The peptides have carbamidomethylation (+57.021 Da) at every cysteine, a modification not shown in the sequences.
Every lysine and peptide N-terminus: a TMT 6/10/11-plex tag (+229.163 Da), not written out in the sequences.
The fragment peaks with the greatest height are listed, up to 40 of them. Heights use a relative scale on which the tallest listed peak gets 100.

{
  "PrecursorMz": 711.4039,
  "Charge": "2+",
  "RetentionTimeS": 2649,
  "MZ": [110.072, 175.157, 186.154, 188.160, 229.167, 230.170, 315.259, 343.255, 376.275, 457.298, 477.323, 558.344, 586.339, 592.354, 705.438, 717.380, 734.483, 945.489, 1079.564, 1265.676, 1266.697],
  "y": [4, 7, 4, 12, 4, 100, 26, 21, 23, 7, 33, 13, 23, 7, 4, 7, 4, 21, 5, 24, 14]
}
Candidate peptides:
1. INEMLDTK	99%
Calculated mass: 1420.8001 Da; Precursor error: -4.8 ppm; Matched intensity: 80%; Bonds covered: 7 of 7; Precursor neutral mass: 1420.793 Da; Order not fixed by the main ion series: none
Fragment matches:
376.275 y(1)
477.323 y(2)
592.354 y(3)
705.438 y(4)
1079.564 y(7)
343.255 b(1)
457.298 b(2)
586.339 b(3)
717.380 b(4)
945.489 b(6)
315.259 a(1)
558.344 a(3)
230.170 intact tag

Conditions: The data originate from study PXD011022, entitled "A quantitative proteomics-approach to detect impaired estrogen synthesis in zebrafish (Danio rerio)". Sample origin: Danio rerio. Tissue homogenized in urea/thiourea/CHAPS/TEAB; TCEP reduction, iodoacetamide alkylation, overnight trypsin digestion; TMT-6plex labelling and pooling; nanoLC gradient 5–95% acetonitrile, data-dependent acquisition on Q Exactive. Digestion of the proteins employed trypsin. Mass spectrometer used: Q Exactive.